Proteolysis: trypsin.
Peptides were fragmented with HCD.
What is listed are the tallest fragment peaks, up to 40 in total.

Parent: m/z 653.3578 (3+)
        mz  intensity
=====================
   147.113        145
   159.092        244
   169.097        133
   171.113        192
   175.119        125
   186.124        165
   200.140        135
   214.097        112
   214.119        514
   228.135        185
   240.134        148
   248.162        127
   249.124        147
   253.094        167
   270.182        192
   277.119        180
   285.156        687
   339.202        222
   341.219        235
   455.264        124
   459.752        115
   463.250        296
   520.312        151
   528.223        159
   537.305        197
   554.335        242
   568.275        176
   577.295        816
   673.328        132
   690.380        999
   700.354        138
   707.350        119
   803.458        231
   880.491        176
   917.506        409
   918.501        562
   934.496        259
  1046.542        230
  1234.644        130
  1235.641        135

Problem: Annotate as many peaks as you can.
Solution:
- 147.113: y1 +K
- 248.162: y2 +T
- 463.250: y5 +GSA
- 577.295: y6 +N
- 690.380: y7 +I
- 803.458: y8 +L
- 917.506: y9 +N
- 1046.542: y10 +E
- 1234.644: y12 +ST
- 214.119: b2 +VN
- 285.156: b3 +A
- 554.335: b6 +VGL
- 537.305: b6-NH3
- 186.124: a2
- 171.113: int(AV)
- 200.140: int(NL-CO)
- 228.135: int(NL)
- 270.182: int(VGL)
- 341.219: int(NLI)
- 455.264: int(NLIN)
- 1235.641: y12 13C

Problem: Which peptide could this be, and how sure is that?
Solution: VNAVGLVASTENLINGSATK (0.99)

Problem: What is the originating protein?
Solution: Probable cytosol aminopeptidase (pepA, Q6MH10, Bdellovibrio bacteriovorus), residues 309 to 328.

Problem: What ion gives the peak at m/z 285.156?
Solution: Ion b3 is the peak at m/z 285.156: the first 3 residues (VNA), charge 1+.

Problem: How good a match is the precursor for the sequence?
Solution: Calc. m/z 653.3566, error +1.8 ppm.

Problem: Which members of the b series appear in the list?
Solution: b2, b3 and b6.